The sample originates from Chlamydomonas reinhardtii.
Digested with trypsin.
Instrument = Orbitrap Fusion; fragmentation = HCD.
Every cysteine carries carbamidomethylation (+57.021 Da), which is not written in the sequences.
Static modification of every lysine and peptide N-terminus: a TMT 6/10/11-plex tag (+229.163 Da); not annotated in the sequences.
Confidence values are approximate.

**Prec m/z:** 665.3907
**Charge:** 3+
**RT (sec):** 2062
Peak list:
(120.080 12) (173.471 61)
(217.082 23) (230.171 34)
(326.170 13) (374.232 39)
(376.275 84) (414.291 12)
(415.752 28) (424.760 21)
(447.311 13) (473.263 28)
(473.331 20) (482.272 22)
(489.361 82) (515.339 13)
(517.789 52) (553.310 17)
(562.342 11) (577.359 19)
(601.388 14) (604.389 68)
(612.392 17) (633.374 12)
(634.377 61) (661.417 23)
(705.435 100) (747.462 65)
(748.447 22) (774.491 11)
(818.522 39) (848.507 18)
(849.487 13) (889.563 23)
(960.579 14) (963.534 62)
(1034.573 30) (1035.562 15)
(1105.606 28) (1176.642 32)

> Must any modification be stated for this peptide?
No modification to report.

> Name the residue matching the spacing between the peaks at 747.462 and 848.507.
They sit 101.045 apart, and that matches threonine (T) (residue mass 101.048).

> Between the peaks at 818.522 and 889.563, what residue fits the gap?
The separation is 71.041, consistent with alanine (A) at residue mass 71.037.

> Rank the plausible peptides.
ALYGLTDAAALTDLK 0.99

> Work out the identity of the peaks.
376.275: y1, 489.361: y2, 604.389: y3, 705.435: y4, 818.522: y5, 889.563: y6, 414.291: b2, 577.359: b3, 634.377: b4, 747.462: b5, 848.507: b6, 963.534: b7, 1034.573: b8, 1105.606: b9, 1176.642: b10, 217.082: internal-TD, 230.171: intact tag

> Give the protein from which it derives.
Flagellar associated protein (CHLRE_02g081050v5, A0A2K3E0J7), residues 358 to 372.

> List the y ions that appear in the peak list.
y1, y2, y3, y4, y5 and y6.